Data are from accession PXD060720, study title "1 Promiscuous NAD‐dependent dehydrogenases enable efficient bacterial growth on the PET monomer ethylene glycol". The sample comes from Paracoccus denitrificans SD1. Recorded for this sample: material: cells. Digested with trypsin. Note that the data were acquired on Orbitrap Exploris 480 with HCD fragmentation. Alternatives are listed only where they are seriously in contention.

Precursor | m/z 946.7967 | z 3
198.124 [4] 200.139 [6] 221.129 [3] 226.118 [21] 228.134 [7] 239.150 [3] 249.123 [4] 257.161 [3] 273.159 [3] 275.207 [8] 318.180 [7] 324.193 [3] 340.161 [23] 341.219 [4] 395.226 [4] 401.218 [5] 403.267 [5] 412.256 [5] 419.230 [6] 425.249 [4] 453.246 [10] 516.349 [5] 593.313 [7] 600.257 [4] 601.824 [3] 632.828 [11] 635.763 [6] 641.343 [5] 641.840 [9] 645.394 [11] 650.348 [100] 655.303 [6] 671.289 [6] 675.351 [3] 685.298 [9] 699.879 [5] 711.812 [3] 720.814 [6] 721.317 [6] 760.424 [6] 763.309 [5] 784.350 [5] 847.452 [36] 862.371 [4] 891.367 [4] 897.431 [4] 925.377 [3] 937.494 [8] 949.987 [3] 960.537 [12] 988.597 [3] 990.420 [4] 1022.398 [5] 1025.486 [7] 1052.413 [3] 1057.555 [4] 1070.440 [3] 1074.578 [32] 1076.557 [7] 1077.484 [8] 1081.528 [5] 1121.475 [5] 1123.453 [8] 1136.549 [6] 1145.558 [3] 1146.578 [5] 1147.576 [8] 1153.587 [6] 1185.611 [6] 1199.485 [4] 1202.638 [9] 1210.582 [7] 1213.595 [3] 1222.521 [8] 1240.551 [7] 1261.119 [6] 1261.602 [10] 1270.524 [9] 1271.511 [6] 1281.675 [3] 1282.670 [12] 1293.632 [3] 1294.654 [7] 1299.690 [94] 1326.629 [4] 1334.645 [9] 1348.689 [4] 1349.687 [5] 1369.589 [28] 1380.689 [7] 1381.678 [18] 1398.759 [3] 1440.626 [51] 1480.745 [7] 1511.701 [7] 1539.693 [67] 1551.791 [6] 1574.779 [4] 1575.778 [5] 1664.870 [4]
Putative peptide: AVFTMQFDHYEAVPQNISDEIQKK (near certain)
Modified residues: none | Precursor error: -0.4 ppm | Backbone bonds with an ion: 18 of 23 | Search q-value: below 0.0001 | From protein: Elongation factor G (fusA, A1B023) | Protein positions: 682-705 | Stretches of unproven order: A1-V2, M5-D8
Interpreted peaks: 275.207 = y2, 403.267 = y3, 516.349 = y4, 645.394 = y5, 760.424 = y6, 847.452 = y7, 960.537 = y8, 1074.578 = y9, 1202.638 = y10, 601.824 = y10++, 1299.690 = y11, 650.348 = y11++, 1398.759 = y12, 699.879 = y12++, 949.987 = y16++, 1210.582 = y20++, 1334.645 = y22++, 318.180 = b3, 419.230 = b4, 1077.484 = b9, 1240.551 = b10, 1369.589 = b11, 685.298 = b11++, 1440.626 = b12, 720.814 = b12++, 1539.693 = b13, 1057.555 = y9-NH3, 1185.611 = y10-NH3, 593.313 = y10-NH3++, 1281.675 = y11-H2O, 1282.670 = y11-NH3, 641.343 = y11-H2O++, 641.840 = y11-NH3++, 1136.549 = y19-NH3++, 401.218 = b4-H2O, 711.812 = b12-H2O++, 1511.701 = a13, 198.124 = internal PQ-CO, 200.139 = internal NI-CO, 221.129 = internal FT-CO, 226.118 = internal PQ, 228.134 = internal NI, 249.123 = internal FT, 257.161 = internal QK, 340.161 = internal PQN, 453.246 = internal PQNI, 655.303 = internal PQNISD, 721.317 = b12++ isotope